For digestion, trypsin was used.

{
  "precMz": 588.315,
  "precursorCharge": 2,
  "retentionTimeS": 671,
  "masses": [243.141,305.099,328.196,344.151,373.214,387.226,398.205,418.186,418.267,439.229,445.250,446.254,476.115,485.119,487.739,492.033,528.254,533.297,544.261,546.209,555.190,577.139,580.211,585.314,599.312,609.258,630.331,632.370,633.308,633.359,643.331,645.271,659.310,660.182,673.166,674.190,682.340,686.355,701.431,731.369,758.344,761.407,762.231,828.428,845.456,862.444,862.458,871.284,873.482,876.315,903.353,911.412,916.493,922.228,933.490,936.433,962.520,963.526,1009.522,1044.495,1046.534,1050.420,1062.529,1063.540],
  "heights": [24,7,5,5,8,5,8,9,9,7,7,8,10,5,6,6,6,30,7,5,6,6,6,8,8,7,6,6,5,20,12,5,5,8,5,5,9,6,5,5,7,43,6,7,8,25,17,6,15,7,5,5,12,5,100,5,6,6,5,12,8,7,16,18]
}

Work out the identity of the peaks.
  418.267 y4+
  533.297 y5+
  544.261 b5+
  632.370 y6+
  643.331 b6+
  758.344 b7+
  761.407 y7+
  862.458 y8+
  933.490 y9+
  1062.529 y10+
  1063.540 y10+ 13C

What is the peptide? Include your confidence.
IEATEVDIASK (high)